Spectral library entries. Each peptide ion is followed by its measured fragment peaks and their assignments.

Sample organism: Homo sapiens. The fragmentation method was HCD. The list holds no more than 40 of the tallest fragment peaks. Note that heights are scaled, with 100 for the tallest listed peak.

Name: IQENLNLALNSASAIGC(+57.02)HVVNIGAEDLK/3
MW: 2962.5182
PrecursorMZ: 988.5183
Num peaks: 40
129.102 59 y1-H2O
131.118 34
136.076 22
147.113 34 y1
200.140 18 internal NL-CO
225.124 29 b2-NH3
228.134 68 internal NL
242.150 100 b2
244.093 21 internal EN
258.109 27 internal QE
260.197 63 y2
299.171 34 internal NLA
355.125 24
357.177 19 internal ENL
371.193 38 b3
372.151 21 internal QEN
375.223 25 y3
440.213 21
457.240 15 a4
468.208 25 b4-NH3
485.235 36 b4
598.320 23 b5
632.326 63 y6
695.336 30 b6-NH3
745.411 22 y7
842.431 19 y8-NH3
859.452 56 y8
958.522 47 y9
977.987 18 y19++
1034.525 26 y20++
1057.587 23 y10
1070.048 28 y21++
1070.552 55 y21++ 13C
1183.613 15 y23++
1194.651 20 y11
1411.701 74 y13
1524.786 28 y14
1596.824 19
1682.853 21 y16
1955.969 16
Confidence: confident, 99%